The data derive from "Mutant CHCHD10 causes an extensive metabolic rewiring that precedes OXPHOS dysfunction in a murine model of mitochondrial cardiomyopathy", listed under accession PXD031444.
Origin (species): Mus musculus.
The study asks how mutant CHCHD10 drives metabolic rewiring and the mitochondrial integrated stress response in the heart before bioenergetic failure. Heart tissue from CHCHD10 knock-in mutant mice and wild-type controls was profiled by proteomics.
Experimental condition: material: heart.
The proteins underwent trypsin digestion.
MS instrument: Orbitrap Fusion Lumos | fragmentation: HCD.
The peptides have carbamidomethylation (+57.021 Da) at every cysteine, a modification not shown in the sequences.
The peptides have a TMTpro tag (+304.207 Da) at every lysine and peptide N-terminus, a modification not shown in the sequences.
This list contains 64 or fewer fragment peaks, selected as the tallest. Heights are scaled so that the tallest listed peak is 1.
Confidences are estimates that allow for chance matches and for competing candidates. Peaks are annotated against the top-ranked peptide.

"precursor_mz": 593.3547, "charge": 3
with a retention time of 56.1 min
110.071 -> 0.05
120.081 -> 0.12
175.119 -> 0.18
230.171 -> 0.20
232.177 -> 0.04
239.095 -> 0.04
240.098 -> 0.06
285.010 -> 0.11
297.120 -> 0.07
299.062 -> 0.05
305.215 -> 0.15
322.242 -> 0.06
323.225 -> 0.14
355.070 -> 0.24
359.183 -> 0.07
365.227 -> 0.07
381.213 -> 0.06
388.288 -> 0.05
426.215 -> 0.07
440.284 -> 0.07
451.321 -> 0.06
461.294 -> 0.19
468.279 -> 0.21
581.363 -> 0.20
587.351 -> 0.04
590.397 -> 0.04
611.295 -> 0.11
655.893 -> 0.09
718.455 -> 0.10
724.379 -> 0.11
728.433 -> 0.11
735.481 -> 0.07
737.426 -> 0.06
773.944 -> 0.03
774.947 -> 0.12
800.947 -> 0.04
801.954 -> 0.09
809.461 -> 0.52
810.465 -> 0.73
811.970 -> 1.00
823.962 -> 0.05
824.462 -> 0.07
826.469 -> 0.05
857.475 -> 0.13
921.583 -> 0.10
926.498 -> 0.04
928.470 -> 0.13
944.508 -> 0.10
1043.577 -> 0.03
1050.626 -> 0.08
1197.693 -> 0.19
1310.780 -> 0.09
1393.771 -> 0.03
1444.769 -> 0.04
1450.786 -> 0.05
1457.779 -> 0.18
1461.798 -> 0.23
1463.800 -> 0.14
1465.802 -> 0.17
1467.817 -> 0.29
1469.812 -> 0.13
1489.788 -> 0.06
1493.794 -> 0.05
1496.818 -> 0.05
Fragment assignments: 175.119 = y1+, 735.481 = y4+, 921.583 = y6+, 461.294 = y6++, 1050.626 = y7+, 1197.693 = y8+, 1310.780 = y9+, 655.893 = y9++, 468.279 = b1+, 581.363 = b2+, 728.433 = b3+, 857.475 = b4+, 944.508 = b5+, 1043.577 = b6+, 590.397 = y2-NH3+, 718.455 = y4-NH3+, 926.498 = b5-H2O+, 440.284 = a1+, 587.351 = parent-H2O+++, 120.081 = imm F, 305.215 = tag ion
Top hit: YIFESVGAKR [99%]
Molecular formula: C70[13C]14H134N16[15N]4O21 | Theoretical neutral mass: 1777.0384 Da | Precursor mass error: +2.2 ppm | Share of listed intensity explained: 28% | From protein: Myosin-binding protein C, cardiac-type (Mybpc3, O70468) | Protein positions: 406-415 | Taxon: Mus musculus | Order taken from the database: G7-K9